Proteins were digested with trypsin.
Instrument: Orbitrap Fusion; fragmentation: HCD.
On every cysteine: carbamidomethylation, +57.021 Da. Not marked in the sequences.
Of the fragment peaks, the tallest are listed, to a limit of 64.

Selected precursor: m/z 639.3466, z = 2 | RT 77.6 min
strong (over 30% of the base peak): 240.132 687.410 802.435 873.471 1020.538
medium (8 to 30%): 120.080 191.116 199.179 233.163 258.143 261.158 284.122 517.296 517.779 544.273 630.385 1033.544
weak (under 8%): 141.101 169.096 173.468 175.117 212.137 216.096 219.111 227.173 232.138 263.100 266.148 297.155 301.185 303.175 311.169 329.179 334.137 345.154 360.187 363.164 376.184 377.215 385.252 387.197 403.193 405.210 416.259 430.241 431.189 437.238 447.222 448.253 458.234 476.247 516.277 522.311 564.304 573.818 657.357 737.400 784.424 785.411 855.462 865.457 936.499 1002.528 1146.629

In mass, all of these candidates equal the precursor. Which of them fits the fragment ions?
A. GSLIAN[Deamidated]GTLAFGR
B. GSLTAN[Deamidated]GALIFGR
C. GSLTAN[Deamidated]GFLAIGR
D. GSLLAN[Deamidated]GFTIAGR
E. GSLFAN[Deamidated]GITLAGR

Option E.

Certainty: firm
Peaks accounted for: [(120.080, "immonium F"), (175.117, "y(1)"), (191.116, "int FA-CO"), (219.111, "int FA"), (232.138, "y(2)"), (233.163, "int LF-CO"), (240.132, "b(3)-H2O"), (258.143, "b(3)"), (261.158, "int LF"), (303.175, "y(3)"), (334.137, "int FAN[Deamidated]"), (377.215, "a(4)"), (387.197, "b(4)-H2O"), (405.210, "b(4)"), (416.259, "y(4)"), (437.238, "y(9)++"), (447.222, "int LFAN[Deamidated]"), (448.253, "a(5)"), (458.234, "b(5)-H2O"), (476.247, "b(5)"), (630.385, "y(6)"), (687.410, "y(7)"), (784.424, "y(8)-H2O"), (785.411, "y(8)-NH3"), (802.435, "y(8)"), (855.462, "y(9)-H2O"), (873.471, "y(9)"), (1002.528, "y(10)-H2O"), (1020.538, "y(10)")]